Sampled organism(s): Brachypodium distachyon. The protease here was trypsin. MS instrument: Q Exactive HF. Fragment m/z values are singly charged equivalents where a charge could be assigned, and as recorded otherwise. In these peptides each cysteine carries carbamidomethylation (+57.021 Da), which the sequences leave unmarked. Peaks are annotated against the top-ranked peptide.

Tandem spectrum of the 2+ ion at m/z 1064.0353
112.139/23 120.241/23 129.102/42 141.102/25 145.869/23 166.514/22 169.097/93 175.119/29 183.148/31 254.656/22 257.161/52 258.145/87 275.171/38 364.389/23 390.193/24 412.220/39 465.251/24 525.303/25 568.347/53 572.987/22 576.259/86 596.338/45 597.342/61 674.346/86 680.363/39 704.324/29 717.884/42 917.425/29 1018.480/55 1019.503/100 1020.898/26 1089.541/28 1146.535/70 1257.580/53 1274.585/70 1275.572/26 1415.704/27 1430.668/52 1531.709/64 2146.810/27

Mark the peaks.
| m/z | ion |
|---|---|
| 275.171 | y2 |
| 390.193 | y3 |
| 576.259 | y5 |
| 704.324 | y6 |
| 917.425 | y8 |
| 1018.480 | y9 |
| 1146.535 | y11 |
| 1274.585 | y12 |
| 1430.668 | y14 |
| 1531.709 | y15 |
| 169.097 | b2 |
| 596.338 | b6 |
| 129.102 | y1-18 |
| 257.161 | y2-18 |
| 258.145 | y2-17 |
| 1257.580 | y12-17 |
| 1019.503 | y20-18^2 |
| 465.251 | b5-18 |
| 680.363 | b7-17 |
| 141.102 | a2 |
| 568.347 | a6 |
| 412.220 | int PISN |
| 525.303 | int PISNL |

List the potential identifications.
APISNLTGVQGATNVQGEDQK
Estimated probability: 99%